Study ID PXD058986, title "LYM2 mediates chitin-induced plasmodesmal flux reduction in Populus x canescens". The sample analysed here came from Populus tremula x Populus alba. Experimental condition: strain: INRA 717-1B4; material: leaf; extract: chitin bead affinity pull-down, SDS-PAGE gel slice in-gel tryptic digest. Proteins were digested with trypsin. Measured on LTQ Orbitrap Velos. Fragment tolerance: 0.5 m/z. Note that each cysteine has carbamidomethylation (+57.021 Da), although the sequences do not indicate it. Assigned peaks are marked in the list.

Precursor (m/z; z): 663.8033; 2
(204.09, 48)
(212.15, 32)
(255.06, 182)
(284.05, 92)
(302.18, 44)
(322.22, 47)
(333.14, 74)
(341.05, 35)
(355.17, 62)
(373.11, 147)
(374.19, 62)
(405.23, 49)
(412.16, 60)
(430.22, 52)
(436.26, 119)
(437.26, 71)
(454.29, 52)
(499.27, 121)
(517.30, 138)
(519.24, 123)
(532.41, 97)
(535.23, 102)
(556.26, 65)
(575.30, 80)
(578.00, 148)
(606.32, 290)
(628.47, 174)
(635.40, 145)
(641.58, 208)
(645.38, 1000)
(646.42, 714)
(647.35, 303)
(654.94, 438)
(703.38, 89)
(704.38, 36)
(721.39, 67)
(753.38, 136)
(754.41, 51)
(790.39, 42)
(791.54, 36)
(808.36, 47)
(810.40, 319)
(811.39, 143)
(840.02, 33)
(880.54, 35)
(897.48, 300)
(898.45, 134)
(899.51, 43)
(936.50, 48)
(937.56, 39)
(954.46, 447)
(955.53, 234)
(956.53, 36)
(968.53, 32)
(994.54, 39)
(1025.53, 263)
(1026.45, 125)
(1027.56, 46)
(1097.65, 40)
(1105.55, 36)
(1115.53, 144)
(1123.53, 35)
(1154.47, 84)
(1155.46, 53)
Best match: no peptide assigned
Neutral mass: 1325.592 Da